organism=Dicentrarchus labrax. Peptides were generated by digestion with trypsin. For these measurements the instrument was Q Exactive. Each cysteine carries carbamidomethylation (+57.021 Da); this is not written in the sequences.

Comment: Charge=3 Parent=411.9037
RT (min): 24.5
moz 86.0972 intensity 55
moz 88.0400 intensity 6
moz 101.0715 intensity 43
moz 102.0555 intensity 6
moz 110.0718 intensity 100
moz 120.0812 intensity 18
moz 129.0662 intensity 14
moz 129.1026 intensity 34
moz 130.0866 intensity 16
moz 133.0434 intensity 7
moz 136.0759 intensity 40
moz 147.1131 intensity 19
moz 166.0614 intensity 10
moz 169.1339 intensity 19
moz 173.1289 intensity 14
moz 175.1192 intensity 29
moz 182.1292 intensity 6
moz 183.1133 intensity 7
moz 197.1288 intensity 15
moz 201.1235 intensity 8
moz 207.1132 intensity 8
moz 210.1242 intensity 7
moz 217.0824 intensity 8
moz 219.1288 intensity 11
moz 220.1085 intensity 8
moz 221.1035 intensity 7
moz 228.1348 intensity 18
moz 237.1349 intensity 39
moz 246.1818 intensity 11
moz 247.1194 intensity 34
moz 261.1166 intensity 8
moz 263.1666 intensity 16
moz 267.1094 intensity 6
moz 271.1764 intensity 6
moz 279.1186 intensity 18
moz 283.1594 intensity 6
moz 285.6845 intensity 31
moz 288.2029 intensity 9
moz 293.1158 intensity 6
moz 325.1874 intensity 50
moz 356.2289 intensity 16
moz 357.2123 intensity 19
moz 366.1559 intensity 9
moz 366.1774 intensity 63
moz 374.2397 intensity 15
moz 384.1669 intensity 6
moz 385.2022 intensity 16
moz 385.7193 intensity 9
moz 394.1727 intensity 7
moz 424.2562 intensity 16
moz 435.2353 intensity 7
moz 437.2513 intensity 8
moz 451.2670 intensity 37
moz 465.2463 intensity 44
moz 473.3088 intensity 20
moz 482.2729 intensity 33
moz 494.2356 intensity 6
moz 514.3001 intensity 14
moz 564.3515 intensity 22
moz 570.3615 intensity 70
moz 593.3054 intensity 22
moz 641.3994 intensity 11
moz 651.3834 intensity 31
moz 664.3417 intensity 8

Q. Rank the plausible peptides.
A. VHEVQAPVQVK (prob. 99%)

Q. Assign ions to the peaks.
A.
mz,ion
101.0715,imm. Q
102.0555,imm. E
110.0718,imm. H
129.1026,y1-H2O
130.0866,y1-NH3
147.1131,y1
237.1349,b2
246.1818,y2
285.6845,y5^2
325.1874,int PVQ
356.2289,y3-H2O
357.2123,y3-NH3
366.1774,b3
374.2397,y3
424.2562,int PVQV
437.2513,a4
465.2463,b4
473.3088,y4
494.2356,int HEVQ
570.3615,y5
593.3054,b5
641.3994,y6
664.3417,b6

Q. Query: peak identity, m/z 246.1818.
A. m/z 246.1818: y2, the last 2 residues (VK), charge 1+.

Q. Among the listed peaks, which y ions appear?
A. y1, y2, y3, y4, y5 and y6.

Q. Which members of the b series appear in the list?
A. b2, b3, b4, b5 and b6.

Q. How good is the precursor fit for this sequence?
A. The mass error is +1.3 ppm, as the calculated m/z is 411.9032.